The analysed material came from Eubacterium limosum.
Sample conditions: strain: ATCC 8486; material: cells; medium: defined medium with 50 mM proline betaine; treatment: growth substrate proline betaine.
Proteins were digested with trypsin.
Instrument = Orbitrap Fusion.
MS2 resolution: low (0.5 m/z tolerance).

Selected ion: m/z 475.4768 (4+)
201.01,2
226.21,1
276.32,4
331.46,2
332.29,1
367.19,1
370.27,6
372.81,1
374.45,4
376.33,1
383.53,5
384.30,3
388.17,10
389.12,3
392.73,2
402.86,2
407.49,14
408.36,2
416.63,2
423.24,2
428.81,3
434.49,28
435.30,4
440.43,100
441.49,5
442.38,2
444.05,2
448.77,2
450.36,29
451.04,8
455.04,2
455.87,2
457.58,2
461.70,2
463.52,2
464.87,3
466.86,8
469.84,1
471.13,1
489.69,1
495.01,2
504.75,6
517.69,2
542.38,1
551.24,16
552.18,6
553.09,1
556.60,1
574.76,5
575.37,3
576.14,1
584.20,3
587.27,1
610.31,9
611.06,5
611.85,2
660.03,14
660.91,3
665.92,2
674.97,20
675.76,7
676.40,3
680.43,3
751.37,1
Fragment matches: y4 = 388.17 | y5 +Y = 551.24 | y6 +E = 680.43 | b9 2+ = 574.76 | b10 2+ +A = 610.31 | b10 3+ = 407.49 | b11 2+ +E = 674.97 | b11 3+ = 450.36 | y4-H2O = 370.27 | y4 M+1 = 389.12 | y5 M+1 = 552.18
First choice: HMILSHHYEAEYGSPK (very high, 99%)
Modified residues: none | Molecular formula: C85H123N23O25S | Calculated mass: 1897.8781 Da | Share of listed intensity explained: 31% | Measured neutral mass: 1897.878 Da